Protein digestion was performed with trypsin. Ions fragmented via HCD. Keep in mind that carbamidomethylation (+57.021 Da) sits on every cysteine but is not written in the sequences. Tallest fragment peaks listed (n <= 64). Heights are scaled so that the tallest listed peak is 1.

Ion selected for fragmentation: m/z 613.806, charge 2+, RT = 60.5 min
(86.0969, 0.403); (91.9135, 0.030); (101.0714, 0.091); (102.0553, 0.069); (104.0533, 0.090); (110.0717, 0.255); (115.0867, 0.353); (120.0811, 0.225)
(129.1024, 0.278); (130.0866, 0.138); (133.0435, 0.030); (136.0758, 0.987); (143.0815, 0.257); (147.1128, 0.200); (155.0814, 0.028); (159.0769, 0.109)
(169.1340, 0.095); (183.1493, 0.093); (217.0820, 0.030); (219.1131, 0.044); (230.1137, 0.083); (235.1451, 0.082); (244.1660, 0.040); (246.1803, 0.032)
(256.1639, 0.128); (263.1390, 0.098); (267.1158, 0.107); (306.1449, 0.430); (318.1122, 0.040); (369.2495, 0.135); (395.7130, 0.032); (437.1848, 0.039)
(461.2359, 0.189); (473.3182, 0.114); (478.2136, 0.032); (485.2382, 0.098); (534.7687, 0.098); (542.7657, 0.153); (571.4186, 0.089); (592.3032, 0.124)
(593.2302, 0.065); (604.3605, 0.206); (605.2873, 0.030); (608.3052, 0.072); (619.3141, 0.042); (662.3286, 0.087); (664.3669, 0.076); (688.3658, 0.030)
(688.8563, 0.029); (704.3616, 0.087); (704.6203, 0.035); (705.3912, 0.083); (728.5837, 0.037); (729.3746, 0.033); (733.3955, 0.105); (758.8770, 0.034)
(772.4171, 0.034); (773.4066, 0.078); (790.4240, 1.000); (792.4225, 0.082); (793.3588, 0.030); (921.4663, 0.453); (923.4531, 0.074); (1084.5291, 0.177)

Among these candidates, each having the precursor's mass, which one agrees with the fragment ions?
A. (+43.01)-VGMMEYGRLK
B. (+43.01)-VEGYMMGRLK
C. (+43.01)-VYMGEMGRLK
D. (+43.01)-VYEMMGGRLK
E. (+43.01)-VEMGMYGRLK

Final answer: C, (+43.01)-VYMGEMGRLK.

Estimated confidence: 0.99
Peak identities: 86.0969 (immonium L/I), 102.0553 (immonium E), 104.0533 (immonium M), 115.0867 (a1), 129.1024 (y1-18), 130.0866 (y1-17), 136.0758 (immonium Y), 143.0815 (b1), 147.1128 (y1), 306.1449 (b2), 318.1122 (int(MGE)), 395.7130 (y7(2+)), 437.1848 (b3), 461.2359 (y8(2+)), 473.3182 (y4), 542.7657 (y9(2+)), 604.3605 (y5), 605.2873 (parent-17(2+)), 733.3955 (y6), 772.4171 (y7-18), 790.4240 (y7), 921.4663 (y8), 1084.5291 (y9)